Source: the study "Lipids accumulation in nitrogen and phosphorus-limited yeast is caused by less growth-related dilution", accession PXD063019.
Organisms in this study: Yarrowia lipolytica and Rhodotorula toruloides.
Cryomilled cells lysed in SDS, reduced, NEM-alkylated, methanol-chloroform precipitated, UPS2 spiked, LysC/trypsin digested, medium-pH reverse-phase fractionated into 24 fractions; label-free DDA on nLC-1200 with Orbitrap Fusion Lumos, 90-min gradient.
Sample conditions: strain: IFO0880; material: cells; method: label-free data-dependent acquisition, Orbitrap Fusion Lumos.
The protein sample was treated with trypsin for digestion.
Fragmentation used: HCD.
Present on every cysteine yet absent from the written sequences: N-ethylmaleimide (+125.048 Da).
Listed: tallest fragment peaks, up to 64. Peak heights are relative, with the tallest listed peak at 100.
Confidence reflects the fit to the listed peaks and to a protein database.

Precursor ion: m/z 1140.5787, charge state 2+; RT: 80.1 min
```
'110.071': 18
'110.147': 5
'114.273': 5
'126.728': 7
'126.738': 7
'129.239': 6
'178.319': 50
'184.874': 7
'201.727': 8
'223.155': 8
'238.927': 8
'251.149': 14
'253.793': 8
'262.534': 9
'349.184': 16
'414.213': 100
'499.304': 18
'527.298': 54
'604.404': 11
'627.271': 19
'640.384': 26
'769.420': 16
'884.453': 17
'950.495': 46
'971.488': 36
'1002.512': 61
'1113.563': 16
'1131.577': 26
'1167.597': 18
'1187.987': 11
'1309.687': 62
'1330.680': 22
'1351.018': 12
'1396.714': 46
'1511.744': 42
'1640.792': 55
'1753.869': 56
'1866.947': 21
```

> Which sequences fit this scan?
{"YLHIIEDSPVYPIIYDSSR": 0.99}

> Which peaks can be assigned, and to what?
110.071	immonium H
223.155	int. LH-CO
251.149	int. LH
349.184	y3
414.213	b3
499.304	a4
527.298	b4
627.271	y5
640.384	b5
769.420	b6
884.453	b7
950.495	y8
971.488	b8
1002.512	y17 2+
1113.563	y9
1131.577	precursor-H2O 2+
1167.597	b10
1309.687	y11
1330.680	b11
1396.714	y12
1511.744	y13
1640.792	y14
1753.869	y15
1866.947	y16

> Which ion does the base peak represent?
The identity of the m/z 414.213 peak is b3: the first 3 residues (YLH), charge 1+.